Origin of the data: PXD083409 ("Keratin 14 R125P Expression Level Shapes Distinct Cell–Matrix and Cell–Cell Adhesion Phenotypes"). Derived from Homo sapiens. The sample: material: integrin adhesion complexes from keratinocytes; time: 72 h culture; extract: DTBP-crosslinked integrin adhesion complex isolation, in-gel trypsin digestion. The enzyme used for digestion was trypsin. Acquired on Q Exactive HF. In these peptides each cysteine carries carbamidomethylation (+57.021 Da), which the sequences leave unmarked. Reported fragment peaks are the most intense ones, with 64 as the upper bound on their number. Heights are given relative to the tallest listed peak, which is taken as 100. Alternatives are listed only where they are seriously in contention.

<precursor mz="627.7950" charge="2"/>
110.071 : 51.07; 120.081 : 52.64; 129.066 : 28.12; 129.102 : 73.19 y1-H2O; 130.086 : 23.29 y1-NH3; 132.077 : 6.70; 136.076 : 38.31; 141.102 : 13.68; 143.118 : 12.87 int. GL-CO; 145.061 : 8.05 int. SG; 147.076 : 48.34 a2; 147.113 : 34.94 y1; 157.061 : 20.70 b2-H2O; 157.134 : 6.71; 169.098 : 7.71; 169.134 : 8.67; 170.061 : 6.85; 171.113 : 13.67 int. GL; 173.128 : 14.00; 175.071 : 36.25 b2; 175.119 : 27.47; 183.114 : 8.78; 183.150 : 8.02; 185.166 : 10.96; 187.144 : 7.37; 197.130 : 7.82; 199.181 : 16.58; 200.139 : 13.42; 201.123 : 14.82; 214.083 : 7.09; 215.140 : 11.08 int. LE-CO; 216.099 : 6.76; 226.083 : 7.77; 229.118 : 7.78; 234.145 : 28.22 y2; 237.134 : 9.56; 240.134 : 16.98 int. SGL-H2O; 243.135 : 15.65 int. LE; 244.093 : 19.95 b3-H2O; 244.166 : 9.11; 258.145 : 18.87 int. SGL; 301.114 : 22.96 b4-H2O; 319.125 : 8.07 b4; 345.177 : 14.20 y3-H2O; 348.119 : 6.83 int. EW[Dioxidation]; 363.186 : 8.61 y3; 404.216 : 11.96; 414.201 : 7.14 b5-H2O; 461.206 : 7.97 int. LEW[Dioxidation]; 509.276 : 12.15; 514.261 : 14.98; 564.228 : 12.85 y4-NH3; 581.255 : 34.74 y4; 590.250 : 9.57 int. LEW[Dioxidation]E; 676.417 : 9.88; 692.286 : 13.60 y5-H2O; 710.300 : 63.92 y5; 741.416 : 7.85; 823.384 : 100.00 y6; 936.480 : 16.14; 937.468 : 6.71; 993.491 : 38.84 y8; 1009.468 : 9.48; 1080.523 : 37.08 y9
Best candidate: SSSGLLEW[Dioxidation]ESK
Match confidence: strong
PTMs: dioxidation on W8 | Formula: C53H83N13O22 | Error: -1.7 ppm | Cleavages seen: 9 of 10 | Protein: Heterogeneous nuclear ribonucleoprotein L (HNRNPL, P14866) | Residues whose order the peaks leave open: none